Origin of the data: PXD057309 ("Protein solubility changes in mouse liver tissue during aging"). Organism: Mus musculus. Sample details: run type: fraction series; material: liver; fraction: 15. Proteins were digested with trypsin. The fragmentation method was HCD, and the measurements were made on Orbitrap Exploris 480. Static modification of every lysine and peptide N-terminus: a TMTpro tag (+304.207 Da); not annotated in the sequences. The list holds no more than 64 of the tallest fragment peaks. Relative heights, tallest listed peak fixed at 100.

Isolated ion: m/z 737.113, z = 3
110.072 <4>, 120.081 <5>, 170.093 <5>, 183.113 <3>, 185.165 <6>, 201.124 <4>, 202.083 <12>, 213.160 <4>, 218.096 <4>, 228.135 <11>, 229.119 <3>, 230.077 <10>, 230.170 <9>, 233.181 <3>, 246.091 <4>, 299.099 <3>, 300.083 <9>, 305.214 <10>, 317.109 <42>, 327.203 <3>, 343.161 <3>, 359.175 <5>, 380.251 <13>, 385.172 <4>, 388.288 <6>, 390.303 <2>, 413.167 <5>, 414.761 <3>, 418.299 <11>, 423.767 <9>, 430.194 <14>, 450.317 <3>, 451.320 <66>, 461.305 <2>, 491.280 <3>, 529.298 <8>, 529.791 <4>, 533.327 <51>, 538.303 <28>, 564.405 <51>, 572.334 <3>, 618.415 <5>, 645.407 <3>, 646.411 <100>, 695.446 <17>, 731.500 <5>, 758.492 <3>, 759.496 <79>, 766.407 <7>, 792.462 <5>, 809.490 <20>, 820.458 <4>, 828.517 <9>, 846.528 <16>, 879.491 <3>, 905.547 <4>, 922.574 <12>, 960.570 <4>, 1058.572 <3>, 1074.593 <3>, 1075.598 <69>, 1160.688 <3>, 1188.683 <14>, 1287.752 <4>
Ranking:
#1 LDILSNDLVINMLK (99%)
Calculated monoisotopic mass: 2208.3049 Da
Bond coverage: 13 of 13
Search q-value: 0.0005
Precursor neutral mass: 2208.317 Da
Order taken from the database: none
What each peak is: int LS-H2O (183.113), int LV-CO (185.165), int LS (201.124), int SN (202.083), int LV (213.160), int NM-CO (218.096), int IN (228.135), int DI (229.119), int ND (230.077), int NM (246.091), int SND-H2O (299.099), intact tag (305.214), int SND (317.109), int VIN (327.203), int NDL (343.161), int INM (359.175), a1 (390.303), b1 (418.299), int LSND (430.194), y1 (451.320), b2 (533.327), y2 (564.405), a3 (618.415), b3 (646.411), y3 (695.446), a4 (731.500), b4 (759.496), y4-NH3 (792.462), y4 (809.490), b5-H2O (828.517), b5 (846.528), y5-NH3 (905.547), y5 (922.574), b6 (960.570), b7-NH3 (1058.572), b7 (1075.598), a8 (1160.688), b8 (1188.683), b9 (1287.752)